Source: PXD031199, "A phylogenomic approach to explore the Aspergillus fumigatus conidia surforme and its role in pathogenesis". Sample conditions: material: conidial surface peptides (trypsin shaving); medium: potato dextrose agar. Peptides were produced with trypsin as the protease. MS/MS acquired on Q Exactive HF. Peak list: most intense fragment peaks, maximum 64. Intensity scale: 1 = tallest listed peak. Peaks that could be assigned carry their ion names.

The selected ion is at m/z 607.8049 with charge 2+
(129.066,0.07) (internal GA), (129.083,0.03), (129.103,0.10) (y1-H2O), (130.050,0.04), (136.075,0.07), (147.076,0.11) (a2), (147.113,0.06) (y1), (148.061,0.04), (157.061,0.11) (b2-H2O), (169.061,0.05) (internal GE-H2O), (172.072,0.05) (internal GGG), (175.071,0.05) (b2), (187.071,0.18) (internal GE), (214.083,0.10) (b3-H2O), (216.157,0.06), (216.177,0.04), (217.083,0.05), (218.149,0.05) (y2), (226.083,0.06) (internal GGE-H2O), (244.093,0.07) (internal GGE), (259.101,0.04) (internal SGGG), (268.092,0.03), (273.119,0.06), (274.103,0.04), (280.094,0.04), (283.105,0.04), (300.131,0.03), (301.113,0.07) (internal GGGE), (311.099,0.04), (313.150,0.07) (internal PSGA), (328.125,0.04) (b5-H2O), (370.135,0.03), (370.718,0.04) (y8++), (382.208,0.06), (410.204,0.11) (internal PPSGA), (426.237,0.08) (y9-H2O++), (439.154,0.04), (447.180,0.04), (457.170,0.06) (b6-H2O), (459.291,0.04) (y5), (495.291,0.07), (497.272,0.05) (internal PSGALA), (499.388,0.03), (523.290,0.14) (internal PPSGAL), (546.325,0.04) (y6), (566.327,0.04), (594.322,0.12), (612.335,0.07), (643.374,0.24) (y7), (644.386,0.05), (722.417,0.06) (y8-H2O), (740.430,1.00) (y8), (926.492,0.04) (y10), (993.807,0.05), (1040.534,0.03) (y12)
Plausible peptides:
  SSGGGEPPSGALAK: confident, 99%
Modifications: none; Elemental formula: C50H83N15O20; Share of listed intensity explained: 73%; Bond coverage: 8 of 13; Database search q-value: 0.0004; Precursor neutral mass: 1213.595 Da